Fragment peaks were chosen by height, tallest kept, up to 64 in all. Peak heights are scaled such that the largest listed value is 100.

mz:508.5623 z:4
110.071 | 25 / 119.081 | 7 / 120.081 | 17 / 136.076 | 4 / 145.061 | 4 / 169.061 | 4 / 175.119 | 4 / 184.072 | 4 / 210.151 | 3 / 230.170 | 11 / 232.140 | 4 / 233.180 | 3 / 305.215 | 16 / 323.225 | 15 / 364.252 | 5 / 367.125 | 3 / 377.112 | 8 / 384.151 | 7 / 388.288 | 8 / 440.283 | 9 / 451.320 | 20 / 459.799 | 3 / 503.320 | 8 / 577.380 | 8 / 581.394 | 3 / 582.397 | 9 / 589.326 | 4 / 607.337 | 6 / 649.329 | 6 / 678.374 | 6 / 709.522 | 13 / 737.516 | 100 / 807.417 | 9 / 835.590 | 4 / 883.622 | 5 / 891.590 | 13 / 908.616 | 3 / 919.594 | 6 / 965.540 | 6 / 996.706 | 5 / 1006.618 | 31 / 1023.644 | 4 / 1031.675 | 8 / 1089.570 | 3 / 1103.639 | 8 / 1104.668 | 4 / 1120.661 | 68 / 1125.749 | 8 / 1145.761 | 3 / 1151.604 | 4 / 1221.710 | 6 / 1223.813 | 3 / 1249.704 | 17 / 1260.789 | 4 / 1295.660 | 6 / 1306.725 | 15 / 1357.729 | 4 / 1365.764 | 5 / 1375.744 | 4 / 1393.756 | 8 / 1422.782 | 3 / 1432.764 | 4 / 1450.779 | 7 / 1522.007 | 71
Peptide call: (tmtpro)-GSGTAEVELK(tmtpro)K(tmtpro)
Confidence: probable, 90%
Not ruled out: nothing close
Modified residues: a TMTpro tag on the N-terminus, a TMTpro tag on K10 and a TMTpro tag on K11 | Molecular formula: C71[13C]21H158N16[15N]6O27 | Calculated monoisotopic mass: 2030.2193 Da | Precursor error: +0.4 ppm | Neutral mass: 2030.220 Da | Order taken from the database: G1-T4
Annotation: 305.215 (cleaved tag), 451.320 (y1), 589.326 (b4-H2O), 607.337 (b4), 678.374 (b5), 807.417 (b6), 883.622 (y2), 996.706 (y3), 1125.749 (y4)

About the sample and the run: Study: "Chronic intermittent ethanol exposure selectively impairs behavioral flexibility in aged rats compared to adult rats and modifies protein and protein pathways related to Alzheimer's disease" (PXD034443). The sample was obtained from Rattus norvegicus. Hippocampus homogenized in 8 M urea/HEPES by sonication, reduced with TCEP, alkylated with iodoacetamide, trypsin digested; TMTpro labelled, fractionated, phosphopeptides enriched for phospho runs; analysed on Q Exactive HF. Recorded for this sample: material: hippocampus; time: young adult (8 weeks old at start); tmt mix: ethanol gavage and water gavage rats; fraction: 7. Proteins were proteolysed with trypsin. Which instrument? Q Exactive HF.